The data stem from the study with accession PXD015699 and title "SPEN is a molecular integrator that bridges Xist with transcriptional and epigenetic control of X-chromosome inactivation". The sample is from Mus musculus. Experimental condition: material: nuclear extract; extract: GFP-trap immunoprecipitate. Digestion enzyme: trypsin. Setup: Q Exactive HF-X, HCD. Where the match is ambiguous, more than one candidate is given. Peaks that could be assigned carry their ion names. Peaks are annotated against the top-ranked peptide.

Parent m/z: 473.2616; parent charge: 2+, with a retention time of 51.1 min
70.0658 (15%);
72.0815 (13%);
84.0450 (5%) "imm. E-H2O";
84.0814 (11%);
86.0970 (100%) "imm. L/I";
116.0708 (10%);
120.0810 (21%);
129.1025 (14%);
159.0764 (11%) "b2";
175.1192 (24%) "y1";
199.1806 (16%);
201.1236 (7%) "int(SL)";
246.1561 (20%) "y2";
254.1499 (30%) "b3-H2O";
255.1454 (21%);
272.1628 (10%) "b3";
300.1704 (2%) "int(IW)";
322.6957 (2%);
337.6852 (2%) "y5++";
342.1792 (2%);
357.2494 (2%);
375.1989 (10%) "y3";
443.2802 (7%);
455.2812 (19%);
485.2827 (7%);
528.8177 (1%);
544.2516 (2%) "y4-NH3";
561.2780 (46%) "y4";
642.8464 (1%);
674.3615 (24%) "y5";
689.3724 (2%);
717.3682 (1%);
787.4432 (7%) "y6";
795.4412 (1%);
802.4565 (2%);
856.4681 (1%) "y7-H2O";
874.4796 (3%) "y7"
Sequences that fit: {"ASLIWEAR": "99%"}
Mods: none
Formula: C43H68N12O12
Monoisotopic mass: 944.5080 Da
Explained intensity: 64%
Backbone bonds with an ion: 7 of 7
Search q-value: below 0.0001
Measured neutral mass: 944.509 Da